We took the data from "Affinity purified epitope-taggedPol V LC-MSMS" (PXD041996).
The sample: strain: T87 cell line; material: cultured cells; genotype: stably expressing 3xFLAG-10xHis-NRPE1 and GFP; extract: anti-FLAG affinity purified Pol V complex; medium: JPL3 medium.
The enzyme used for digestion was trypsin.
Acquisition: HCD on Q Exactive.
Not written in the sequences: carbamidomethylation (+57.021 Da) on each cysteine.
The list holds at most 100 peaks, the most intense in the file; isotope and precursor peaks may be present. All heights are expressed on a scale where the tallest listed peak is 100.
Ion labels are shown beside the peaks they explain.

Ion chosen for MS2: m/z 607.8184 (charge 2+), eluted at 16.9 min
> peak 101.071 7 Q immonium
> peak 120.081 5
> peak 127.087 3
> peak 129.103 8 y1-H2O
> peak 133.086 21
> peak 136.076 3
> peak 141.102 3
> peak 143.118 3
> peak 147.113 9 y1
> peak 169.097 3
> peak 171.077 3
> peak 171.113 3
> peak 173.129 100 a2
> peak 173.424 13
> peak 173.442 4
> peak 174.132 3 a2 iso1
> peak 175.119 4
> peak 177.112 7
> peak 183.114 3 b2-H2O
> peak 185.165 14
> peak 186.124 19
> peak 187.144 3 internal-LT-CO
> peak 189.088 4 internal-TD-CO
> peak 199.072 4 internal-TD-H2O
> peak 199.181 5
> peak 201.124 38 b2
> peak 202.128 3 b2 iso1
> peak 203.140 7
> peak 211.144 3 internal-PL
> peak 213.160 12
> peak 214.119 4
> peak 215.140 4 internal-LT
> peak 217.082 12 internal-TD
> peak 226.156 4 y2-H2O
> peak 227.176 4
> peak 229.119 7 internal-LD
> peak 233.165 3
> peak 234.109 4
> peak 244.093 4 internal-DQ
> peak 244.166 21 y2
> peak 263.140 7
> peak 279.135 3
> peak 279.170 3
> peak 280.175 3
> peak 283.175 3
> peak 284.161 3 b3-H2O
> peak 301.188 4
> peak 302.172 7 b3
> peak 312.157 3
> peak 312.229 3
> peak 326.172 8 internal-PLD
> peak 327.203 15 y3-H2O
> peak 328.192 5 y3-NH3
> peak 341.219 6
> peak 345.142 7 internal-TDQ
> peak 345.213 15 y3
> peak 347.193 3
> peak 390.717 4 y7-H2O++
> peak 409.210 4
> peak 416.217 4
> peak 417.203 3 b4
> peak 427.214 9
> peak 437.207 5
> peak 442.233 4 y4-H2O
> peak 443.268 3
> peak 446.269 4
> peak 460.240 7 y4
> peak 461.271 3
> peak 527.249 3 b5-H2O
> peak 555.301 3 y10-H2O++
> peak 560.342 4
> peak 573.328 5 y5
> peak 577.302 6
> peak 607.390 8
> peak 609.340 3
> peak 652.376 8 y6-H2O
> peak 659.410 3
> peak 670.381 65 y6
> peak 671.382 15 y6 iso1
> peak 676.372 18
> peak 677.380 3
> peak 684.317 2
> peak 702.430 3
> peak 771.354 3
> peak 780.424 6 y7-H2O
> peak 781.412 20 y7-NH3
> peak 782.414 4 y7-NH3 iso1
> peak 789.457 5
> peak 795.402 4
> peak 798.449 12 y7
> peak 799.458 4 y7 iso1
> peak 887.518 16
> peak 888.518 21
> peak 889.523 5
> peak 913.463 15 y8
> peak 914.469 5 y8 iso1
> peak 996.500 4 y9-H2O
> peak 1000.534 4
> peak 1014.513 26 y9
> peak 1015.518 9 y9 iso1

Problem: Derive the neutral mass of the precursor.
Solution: Subtract 1.00728 from the m/z and multiply the result by 2: 1213.622 Da.

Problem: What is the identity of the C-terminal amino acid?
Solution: K = lysine.

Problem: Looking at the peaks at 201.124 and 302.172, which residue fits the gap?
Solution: It works out to 101.048, which fits threonine (T) (residue mass 101.048).

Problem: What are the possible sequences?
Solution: SLTDQPLDTPK
Conf.: 0.99

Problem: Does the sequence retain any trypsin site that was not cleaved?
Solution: No missed sites.

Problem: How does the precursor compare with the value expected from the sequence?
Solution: Against the calculated m/z of 607.8168, the error is +2.6 ppm.

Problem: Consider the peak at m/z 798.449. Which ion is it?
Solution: Ion y7 is the peak at m/z 798.449: the last 7 residues (QPLDTPK), charge 1+.

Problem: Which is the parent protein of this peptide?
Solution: Methyltransferase type 11 domain-containing protein (Q9LUT4), residues 364 to 374 (not unique: other genes encoding it, 3).